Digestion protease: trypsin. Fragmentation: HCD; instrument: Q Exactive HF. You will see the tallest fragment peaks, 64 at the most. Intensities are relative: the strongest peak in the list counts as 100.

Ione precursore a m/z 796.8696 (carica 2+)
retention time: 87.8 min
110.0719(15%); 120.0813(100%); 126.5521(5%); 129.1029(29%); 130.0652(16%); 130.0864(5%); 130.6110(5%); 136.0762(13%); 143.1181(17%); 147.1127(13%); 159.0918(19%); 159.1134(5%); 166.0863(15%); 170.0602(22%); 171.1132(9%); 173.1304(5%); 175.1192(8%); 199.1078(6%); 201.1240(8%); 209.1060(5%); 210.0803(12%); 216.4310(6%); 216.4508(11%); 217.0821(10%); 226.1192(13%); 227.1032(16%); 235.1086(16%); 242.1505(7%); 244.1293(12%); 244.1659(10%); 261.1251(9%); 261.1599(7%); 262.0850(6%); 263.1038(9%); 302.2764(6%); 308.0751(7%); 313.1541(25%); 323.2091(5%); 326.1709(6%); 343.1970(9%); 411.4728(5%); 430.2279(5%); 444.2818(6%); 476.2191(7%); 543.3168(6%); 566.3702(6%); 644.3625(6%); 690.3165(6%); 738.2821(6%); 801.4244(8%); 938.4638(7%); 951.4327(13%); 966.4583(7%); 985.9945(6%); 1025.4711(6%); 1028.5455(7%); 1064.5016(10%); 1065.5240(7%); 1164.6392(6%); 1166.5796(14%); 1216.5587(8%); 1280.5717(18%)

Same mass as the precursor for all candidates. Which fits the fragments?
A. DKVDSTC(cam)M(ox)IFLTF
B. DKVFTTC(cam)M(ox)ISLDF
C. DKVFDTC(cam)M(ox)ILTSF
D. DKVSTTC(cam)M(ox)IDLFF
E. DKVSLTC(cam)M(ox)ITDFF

The answer is E, DKVSLTC(cam)M(ox)ITDFF.

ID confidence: 0.99
Peaks accounted for:
| m/z | ion |
|---|---|
| 120.0813 | immonium F |
| 166.0863 | y1 |
| 226.1192 | b2-H2O |
| 227.1032 | b2-NH3 |
| 244.1293 | b2 |
| 313.1541 | y2 |
| 326.1709 | b3-NH3 |
| 343.1970 | b3 |
| 430.2279 | b4 |
| 476.2191 | b8^2 |
| 543.3168 | b5 |
| 644.3625 | b6 |
| 951.4327 | b8 |
| 1064.5016 | b9 |
| 1280.5717 | b11 |